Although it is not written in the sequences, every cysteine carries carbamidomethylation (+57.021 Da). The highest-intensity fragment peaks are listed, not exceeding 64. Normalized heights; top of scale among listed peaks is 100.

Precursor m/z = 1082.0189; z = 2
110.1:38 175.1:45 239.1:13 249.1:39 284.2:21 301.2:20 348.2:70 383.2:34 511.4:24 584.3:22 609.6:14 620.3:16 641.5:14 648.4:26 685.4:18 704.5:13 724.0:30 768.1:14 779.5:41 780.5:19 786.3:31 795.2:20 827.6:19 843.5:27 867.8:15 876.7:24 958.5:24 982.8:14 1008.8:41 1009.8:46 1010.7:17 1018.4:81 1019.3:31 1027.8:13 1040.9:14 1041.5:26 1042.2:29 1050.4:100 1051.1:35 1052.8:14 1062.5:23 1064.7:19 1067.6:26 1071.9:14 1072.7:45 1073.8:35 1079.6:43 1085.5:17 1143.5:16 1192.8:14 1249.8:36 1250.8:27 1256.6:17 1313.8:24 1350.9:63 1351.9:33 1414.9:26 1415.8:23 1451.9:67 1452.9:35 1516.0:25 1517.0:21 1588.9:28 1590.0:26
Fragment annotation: 348.2 -> b3 | 175.1 -> y1 | 249.1 -> b2 | 110.1 -> immonium H | 383.2 -> y3 | 843.5 -> y7 | 648.4 -> b5 | 1414.9 -> y13 | 1516.0 -> y14 | 958.5 -> y8 | 1313.8 -> y12 | 1415.8 -> y13 isotope | 1517.0 -> y14 isotope | 1256.6 -> y11 | 1143.5 -> y10 | 620.3 -> a5 | 609.6 -> y5
Rank 1: TM[Oxidation]VYHTTGLANDM[Oxidation]SLIAHR
Confidence: 99%
Mods: oxidation on M2 and oxidation on M13; Elemental formula: C91H147N27O30S2; Calculated monoisotopic mass: 2162.0249 Da; Intensity explained: 26%; Protein: CRAL/TRIO domain-containing protein (TGME49_297180, S8FEB8); Precursor neutral mass: 2162.023 Da; Residues whose order the peaks leave open: T1-M2, Y4-H5, A10-N11, M13-S14, A17-H18

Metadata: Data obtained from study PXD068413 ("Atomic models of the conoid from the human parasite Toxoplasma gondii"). The sample originates from Toxoplasma gondii. Digested with trypsin. Acquisition was done on Orbitrap Eclipse. Fragment m/z values are accurate only to about 0.5.